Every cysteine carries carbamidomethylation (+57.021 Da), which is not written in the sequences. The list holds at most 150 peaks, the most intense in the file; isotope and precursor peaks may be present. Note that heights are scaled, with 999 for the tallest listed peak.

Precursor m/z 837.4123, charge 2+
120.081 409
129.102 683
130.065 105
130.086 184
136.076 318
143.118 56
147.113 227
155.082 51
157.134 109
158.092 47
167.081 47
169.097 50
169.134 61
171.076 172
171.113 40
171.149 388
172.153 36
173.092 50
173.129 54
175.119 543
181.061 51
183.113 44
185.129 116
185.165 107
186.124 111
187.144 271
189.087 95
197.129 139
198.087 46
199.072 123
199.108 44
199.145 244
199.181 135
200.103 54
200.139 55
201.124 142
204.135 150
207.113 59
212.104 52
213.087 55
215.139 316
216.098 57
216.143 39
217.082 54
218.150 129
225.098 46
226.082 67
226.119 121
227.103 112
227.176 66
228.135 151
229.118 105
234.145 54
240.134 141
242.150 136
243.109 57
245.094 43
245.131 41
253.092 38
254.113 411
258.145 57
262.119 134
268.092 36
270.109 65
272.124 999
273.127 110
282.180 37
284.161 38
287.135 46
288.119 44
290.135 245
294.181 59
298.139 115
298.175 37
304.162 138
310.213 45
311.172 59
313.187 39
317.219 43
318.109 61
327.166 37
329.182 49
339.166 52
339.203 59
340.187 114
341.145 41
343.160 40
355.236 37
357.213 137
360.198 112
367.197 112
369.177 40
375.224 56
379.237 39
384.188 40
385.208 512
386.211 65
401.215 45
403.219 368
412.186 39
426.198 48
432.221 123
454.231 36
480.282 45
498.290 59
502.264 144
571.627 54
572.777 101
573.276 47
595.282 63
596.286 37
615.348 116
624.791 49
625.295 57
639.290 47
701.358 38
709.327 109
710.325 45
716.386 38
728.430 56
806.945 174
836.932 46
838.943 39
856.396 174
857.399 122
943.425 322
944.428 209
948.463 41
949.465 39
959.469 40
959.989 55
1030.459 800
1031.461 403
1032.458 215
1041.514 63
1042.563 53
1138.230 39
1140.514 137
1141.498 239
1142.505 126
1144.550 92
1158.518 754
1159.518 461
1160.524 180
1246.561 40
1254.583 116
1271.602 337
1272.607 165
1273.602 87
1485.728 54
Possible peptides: {"STTLLQSSFNYQER": "99%"}
Modifications: none; Theoretical neutral mass: 1672.8057 Da; Precursor error: +2.6 ppm; Matched intensity: 57%; Cleavages seen: 12 of 13; Protein match: Thymidine kinase (tdk, B6EH44); Residues: 16-29; Species: Aliivibrio salmonicida; Measured neutral mass: 1672.810 Da; Order taken from the database: S1-T2
What each peak is: y1 (175.119), y2 (304.162), y3 (432.221), y4 (595.282), y5 (709.327), y6 (856.396), y7 (943.425), y8 (1030.459), y9 (1158.518), y10 (1271.602), y12 (1485.728), b2 (189.087), b3 (290.135), b4 (403.219), y1-NH3 (158.092), y2-NH3 (287.135), y9-H2O (1140.514), y9-NH3 (1141.498), y10-NH3 (1254.583), b2-H2O (171.076), b3-H2O (272.124), b4-H2O (385.208), b5-H2O (498.290), b9-NH3 (948.463), a4 (375.224), internal TL-CO (187.144), internal TL-H2O (197.129), internal QS-H2O (198.087), internal LL-CO (199.181), internal TL (215.139), internal QS (216.098), internal LL (227.176), internal LQ (242.150), internal FN (262.119), internal LQS-H2O (311.172), internal LQS (329.182), internal LLQ (355.236), F immonium (120.081), Y immonium (136.076), internal TL isotope (216.143), b3-H2O isotope (273.127), b4-H2O isotope (386.211), y4 isotope (596.286), y5 isotope (710.325), y6 isotope (857.399), y7 isotope (944.428), b9-NH3 isotope (949.465), y8 isotope (1031.461), y8 2nd isotope (1032.458), y9-NH3 isotope (1142.505), y9 isotope (1159.518), y9 2nd isotope (1160.524), y10 isotope (1272.607), y10 2nd isotope (1273.602)

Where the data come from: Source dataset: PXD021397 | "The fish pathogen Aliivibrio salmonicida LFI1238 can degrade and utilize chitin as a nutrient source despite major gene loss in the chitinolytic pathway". The specimen is from Aliivibrio salmonicida LFI1238. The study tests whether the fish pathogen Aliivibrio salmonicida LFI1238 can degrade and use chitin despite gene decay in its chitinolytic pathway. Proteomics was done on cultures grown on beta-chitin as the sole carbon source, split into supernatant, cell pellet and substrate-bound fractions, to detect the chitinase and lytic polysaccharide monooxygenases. Recorded for this sample: strain: LFI1238; medium: minimal medium with 1% beta-chitin as sole carbon source; time: mid-exponential phase. The enzyme used for digestion was trypsin. Measured on Q Exactive (HCD).